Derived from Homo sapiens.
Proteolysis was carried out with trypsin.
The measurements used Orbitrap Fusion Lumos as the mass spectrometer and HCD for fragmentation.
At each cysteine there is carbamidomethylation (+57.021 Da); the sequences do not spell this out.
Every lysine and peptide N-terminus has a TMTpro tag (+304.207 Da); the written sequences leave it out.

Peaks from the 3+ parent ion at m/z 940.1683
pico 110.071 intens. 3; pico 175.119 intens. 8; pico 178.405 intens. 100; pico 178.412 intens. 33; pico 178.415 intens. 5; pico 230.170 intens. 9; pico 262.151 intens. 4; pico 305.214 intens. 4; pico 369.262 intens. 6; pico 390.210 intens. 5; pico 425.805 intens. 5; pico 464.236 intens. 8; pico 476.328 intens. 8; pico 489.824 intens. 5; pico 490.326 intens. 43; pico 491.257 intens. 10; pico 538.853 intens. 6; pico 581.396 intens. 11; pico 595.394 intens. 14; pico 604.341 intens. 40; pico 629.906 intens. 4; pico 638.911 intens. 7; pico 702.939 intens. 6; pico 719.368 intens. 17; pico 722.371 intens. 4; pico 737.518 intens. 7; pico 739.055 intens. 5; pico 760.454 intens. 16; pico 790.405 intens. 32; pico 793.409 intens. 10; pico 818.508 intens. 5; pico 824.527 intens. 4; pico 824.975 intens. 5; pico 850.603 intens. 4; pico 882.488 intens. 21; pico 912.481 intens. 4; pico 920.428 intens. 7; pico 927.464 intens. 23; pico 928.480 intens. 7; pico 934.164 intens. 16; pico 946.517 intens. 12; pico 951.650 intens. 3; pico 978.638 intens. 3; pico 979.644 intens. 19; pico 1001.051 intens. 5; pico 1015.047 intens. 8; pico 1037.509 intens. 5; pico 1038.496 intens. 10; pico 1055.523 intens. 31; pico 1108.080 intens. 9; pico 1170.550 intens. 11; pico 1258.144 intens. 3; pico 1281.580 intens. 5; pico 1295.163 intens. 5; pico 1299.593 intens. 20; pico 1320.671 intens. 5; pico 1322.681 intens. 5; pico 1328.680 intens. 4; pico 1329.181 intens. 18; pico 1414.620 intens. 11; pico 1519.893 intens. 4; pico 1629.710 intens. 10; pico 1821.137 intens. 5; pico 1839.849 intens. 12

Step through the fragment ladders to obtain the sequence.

Given a precursor m/z of 940.1683 and a charge of 3+, the neutral mass equals 2817.483 Da.

y-ion series, C-terminus onward, starting at 19.018 (water plus a proton):
y1 175.119: +156.101 = R
y2 262.151: +87.032 = S
y3 390.210: +128.059 = Q
y4 491.257: +101.047 = T
y5 604.341: +113.084 = L/I
y6 719.368: +115.027 = D
y7 790.405: +71.037 = A
y8 927.464: +137.059 = H
y9 1055.523: +128.059 = Q
y10 1170.550: +115.027 = D
y11 1299.593: +129.043 = E
y12 1414.620: +115.027 = D
y14 1629.710: +215.090 = a gap that fits N + T, or Q + S (order open)
y16 1839.849: +210.139 = a gap that fits L/I + P (order open)
From: last y ion; to: whole peptide (MH+); difference: 978.64 = an unassigned stretch

Reading from the N-terminal end, the b series starts at a proton (1.007):
b1 737.518: +736.511 = K(+304.21) with the terminal +304.21
b2 850.603: +113.085 = L/I
b3 979.644: +129.041 = E
b? 1519.893: +540.249 = an unassigned stretch

The steps fix KLE[210.139][215.090]DEDQHADLTQSR, where a mass stands for residues that they leave open. L stands for leucine or isoleucine, which have the same mass.

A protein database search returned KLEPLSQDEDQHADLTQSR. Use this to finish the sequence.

PL weighs 210.137, for the gap of 210.139.
SQ weighs 215.091, for the gap of 215.090.
The peptide's calculated mass is 2817.475 Da.

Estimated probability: 0.99
Assigned peaks:
m/z 175.119: y1
m/z 262.151: y2
m/z 390.210: y3
m/z 491.257: y4
m/z 604.341: y5
m/z 719.368: y6
m/z 790.405: y7
m/z 927.464: y8
m/z 464.236: y8^2
m/z 1055.523: y9
m/z 1170.550: y10
m/z 1299.593: y11
m/z 1414.620: y12
m/z 1629.710: y14
m/z 1839.849: y16
m/z 920.428: y16^2
m/z 737.518: b1
m/z 369.262: b1^2
m/z 850.603: b2
m/z 425.805: b2^2
m/z 979.644: b3
m/z 490.326: b3^2
m/z 538.853: b4^2
m/z 595.394: b5^2
m/z 638.911: b6^2
m/z 702.939: b7^2
m/z 1519.893: b8
m/z 760.454: b8^2
m/z 824.975: b9^2
m/z 882.488: b10^2
m/z 946.517: b11^2
m/z 1015.047: b12^2
m/z 1108.080: b14^2
m/z 1322.681: b18^2
m/z 1037.509: y9-H2O
m/z 1038.496: y9-NH3
m/z 1281.580: y11-H2O
m/z 629.906: b6-H2O^2
m/z 951.650: a3
m/z 934.164: precursor-H2O^3
m/z 110.071: Imm-H
m/z 305.214: whole tag